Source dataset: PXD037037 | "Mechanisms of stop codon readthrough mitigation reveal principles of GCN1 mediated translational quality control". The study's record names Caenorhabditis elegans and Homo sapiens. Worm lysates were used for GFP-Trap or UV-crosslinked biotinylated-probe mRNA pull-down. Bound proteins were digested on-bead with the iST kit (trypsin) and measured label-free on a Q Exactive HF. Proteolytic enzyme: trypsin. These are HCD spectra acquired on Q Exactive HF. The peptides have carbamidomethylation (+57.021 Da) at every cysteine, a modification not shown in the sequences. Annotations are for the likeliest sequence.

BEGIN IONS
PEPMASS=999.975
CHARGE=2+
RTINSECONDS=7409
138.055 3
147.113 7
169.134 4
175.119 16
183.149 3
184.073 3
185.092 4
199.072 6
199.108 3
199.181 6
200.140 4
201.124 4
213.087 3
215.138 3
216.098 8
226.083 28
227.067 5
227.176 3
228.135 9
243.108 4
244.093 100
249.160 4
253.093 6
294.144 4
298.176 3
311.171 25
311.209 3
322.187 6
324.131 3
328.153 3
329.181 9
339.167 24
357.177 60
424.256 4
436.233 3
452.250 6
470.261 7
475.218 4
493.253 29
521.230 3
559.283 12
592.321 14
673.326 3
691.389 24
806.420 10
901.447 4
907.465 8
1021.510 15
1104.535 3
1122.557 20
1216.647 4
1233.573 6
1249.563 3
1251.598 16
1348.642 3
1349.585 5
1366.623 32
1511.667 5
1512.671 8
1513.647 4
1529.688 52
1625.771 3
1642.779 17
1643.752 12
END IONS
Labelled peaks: 175.12 (y1 +R), 322.19 (y2 +F), 436.23 (y3 +N), 493.25 (y4 +G), 592.32 (y5 +V), 691.39 (y6 +V), 806.42 (y7 +D), 907.47 (y8 +T), 1021.51 (y9 +N), 1122.56 (y10 +T), 1251.60 (y11 +E), 1366.62 (y12 +D), 1529.69 (y13 +Y), 1642.78 (y14 +I), 244.09 (b2 +EN), 357.18 (b3 +I), 470.26 (b4 +I), 1104.54 (y10-H2O), 1511.67 (y13-H2O), 1512.67 (y13-NH3), 226.08 (b2-H2O), 227.07 (b2-NH3), 339.17 (b3-H2O), 452.25 (b4-H2O), 216.10 (a2), 329.18 (a3), 199.18 (int II-CO), 200.14 (int NI-CO), 227.18 (int II), 228.14 (int NI)
Best match: ENIIYDETNTDVVGNFR - 0.99
Mods: none
Theoretical neutral mass: 1997.9330 Da
Share of listed intensity explained: 76%
Backbone bonds with an ion: 15 of 16
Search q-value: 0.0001
Neutral mass: 1997.935 Da